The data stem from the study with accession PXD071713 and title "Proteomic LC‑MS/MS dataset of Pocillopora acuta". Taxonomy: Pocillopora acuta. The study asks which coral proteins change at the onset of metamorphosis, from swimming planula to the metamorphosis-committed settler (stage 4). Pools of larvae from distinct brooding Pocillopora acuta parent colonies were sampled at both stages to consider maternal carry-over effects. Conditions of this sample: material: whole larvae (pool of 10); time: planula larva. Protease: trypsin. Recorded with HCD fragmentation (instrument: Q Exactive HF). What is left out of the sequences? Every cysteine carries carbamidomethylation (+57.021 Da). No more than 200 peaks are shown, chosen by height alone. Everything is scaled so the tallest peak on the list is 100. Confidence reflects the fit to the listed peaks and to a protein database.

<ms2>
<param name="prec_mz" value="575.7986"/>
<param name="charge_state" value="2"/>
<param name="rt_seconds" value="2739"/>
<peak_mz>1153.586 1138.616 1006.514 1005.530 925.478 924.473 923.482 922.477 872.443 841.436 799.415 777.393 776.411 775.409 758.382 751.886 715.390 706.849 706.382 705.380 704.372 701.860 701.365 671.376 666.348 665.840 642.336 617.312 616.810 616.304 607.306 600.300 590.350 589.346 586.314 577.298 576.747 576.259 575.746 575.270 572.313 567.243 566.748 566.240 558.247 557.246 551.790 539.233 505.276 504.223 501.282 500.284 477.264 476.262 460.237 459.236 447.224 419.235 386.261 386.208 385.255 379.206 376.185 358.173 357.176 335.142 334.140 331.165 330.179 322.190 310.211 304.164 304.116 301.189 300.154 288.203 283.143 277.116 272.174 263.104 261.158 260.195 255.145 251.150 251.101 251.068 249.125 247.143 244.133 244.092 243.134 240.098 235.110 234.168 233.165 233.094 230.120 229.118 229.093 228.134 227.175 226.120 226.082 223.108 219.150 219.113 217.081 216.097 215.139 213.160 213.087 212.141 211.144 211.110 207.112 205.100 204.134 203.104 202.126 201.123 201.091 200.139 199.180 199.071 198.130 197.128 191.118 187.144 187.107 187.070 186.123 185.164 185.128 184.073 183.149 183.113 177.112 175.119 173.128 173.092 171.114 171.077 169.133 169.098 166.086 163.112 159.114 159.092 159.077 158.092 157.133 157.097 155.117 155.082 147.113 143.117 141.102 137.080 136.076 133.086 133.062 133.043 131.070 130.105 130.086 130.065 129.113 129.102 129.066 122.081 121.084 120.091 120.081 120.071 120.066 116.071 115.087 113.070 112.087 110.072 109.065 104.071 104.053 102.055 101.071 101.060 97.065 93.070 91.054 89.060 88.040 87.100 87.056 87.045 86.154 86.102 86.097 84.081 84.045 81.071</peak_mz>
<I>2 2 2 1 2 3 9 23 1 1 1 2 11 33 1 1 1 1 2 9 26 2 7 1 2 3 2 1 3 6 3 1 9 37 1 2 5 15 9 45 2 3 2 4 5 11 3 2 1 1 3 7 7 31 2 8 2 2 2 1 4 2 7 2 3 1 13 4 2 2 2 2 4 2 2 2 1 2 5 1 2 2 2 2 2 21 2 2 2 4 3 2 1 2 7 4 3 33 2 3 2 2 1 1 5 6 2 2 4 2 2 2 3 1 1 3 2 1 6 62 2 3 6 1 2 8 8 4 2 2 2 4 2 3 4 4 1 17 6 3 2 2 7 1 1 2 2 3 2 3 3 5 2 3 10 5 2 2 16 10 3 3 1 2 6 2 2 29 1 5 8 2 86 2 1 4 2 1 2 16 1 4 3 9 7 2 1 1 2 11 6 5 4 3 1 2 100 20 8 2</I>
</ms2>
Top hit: DLFADLPGFR (prob. 99%)
Mods: none; Elemental formula: C54H79N13O15; Monoisotopic mass: 1149.5819 Da; Share of listed intensity explained: 51%; Bonds covered: 8 of 9; Order taken from the database: D1-L2
Labelled peaks: 86.097: imm L/I | 120.081: imm F | 201.123: a2 | 589.346: y5 | 775.409: y7 | 229.118: b2 | 476.262: y4 | 704.372: y6 | 922.477: y8 | 175.119: y1 | 334.140: internal-FAD | 776.411: y7 iso1 | 923.482: y8 iso1 | 705.380: y6 iso1 | 590.350: y5 iso1 | 121.084: imm F iso1 | 191.118: internal-FA-CO | 459.236: y4-NH3 | 233.165: internal-LF-CO | 376.185: b3 | 477.264: y4 iso1 | 219.113: internal-FA | 88.040: a1 | 202.126: a2 iso1 | 183.149: internal-LP-CO | 230.120: b2 iso1 | 158.092: y1-NH3 | 211.144: internal-LP | 155.082: internal-PG | 261.158: internal-LF | 159.077: internal-AD-CO | 379.206: y3 | 129.113: imm R | 322.190: y2 | 358.173: b3-H2O | 300.154: internal-ADL | 234.168: internal-LF-CO iso1 | 447.224: b4 | 706.382: y6 iso2 | 112.087: imm R-NH3 | 460.237: y4-NH3 iso1 | 187.070: internal-AD | 572.313: y5-NH3 | 211.110: b2-H2O | 758.382: y7-NH3 | 335.142: internal-FAD iso1